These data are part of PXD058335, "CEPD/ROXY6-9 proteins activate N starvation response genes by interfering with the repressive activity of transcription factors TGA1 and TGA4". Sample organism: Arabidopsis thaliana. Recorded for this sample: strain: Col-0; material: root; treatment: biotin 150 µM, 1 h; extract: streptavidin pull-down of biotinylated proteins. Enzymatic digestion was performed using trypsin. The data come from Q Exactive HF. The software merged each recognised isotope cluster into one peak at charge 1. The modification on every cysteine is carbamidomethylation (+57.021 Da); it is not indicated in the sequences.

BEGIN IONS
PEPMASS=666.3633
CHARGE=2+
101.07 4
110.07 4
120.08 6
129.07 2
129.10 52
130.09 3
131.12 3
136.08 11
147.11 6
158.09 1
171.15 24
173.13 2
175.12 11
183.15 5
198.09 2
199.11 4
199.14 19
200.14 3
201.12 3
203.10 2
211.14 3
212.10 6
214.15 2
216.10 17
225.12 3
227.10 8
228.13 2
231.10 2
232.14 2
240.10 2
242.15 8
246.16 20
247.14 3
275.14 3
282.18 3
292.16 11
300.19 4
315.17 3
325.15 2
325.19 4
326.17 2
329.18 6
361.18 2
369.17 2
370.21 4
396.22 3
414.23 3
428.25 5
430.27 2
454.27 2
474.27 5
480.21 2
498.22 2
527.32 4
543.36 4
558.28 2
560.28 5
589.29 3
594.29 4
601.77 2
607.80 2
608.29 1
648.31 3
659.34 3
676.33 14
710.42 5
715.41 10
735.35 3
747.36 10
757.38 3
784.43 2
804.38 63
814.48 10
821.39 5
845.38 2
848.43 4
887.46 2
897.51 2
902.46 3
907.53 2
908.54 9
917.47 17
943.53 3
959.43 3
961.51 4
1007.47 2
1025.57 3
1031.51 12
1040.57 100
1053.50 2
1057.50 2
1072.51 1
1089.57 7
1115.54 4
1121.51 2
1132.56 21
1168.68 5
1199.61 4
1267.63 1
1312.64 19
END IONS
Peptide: YKPEVGDIVVGR (99%)
PTMs: none; Share of listed intensity explained: 26%; Backbone bonds with an ion: 9 of 11; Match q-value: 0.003; Neutral mass: 1330.712 Da
Labelled peaks: [(136.08, "immonium Y"), (158.09, "y1-NH3"), (175.12, "y1"), (232.14, "y2"), (275.14, "b2-NH3"), (292.16, "b2"), (326.17, "PEV internal"), (430.27, "y4"), (498.22, "PEVGD internal"), (543.36, "y5"), (715.41, "y7"), (814.48, "y8"), (902.46, "b8"), (943.53, "y9"), (1040.57, "y10"), (1168.68, "y11")]